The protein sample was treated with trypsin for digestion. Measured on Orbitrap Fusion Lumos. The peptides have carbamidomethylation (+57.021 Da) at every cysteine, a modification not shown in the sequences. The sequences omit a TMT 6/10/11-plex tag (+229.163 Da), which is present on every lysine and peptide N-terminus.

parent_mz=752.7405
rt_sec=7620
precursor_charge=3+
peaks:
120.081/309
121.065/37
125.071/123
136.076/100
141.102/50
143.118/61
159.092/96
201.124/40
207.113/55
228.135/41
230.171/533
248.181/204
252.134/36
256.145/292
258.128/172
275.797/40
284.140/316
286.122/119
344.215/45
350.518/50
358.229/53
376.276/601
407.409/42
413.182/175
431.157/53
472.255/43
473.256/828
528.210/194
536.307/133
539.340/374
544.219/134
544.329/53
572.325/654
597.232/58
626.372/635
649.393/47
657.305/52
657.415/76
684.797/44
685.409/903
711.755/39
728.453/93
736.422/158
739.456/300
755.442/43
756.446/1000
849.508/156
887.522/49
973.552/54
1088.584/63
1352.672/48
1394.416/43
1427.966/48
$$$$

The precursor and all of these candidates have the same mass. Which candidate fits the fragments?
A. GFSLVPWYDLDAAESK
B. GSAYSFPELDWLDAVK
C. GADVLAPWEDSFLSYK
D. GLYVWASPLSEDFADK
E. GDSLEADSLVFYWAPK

C, i.e. GADVLAPWEDSFLSYK. How many b and y ions match? 1 for A, 1 for B, 11 for C, 1 for D and 1 for E.

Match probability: 99%
Identified fragments: 120.081 immonium F | 136.076 immonium Y | 159.092 immonium W | 201.124 LS internal | 230.171 intact tag | 256.145 PW-CO internal | 284.140 PW internal | 358.229 b2+ | 376.276 y1+ | 413.182 PWE internal | 431.157 WED internal | 473.256 b3+ | 528.210 PWED internal | 539.340 y2+ | 544.329 a4+ | 572.325 b4+ | 626.372 y3+ | 657.415 a5+ | 685.409 b5+ | 728.453 a6+ | 739.456 y4+ | 756.446 b6+ | 973.552 y6+ | 1088.584 y7+ | 1352.672 b11-H2O+